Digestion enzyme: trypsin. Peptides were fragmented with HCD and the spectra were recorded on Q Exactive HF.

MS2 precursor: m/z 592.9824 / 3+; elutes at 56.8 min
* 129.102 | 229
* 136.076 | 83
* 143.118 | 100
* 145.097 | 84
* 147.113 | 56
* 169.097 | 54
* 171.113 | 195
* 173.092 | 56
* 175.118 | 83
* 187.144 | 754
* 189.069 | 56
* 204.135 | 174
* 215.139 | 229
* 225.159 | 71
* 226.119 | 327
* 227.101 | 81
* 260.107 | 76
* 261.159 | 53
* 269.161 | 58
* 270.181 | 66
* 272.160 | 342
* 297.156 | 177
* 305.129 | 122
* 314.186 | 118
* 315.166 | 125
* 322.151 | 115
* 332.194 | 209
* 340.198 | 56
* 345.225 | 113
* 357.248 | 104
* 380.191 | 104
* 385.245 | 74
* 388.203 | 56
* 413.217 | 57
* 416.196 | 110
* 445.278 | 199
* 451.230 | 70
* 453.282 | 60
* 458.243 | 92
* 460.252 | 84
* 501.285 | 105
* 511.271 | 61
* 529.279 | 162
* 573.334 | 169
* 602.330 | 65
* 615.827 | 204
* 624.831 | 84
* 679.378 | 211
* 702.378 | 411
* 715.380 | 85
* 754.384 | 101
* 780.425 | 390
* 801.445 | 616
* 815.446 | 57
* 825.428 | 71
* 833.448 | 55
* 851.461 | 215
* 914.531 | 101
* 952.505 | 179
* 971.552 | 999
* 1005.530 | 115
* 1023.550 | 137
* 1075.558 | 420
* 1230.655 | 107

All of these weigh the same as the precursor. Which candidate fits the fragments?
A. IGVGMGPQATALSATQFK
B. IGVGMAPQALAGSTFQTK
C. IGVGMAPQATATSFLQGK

Answer: C (IGVGMAPQATATSFLQGK). Number of matched b and y ions: 5 for A, 10 for B and 16 for C.

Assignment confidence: 99%
Peak annotations:
y1 147.113
y2 204.135
y3 332.194
y4 445.278
y6 679.378
y7 780.425
y8 851.461
y9 952.505
y10 1023.550
y12^2 624.831
b2 171.113
b3 270.181
b5 458.243
b6 529.279
b8 754.384
b9 825.428
y1-H2O 129.102
y3-NH3 315.166
y8-H2O 833.448
y10-H2O 1005.530
y12-H2O 1230.655
y12-H2O^2 615.827
b6-H2O 511.271
a2 143.118
a6 501.285
internal GMA 260.107
internal APQ 297.156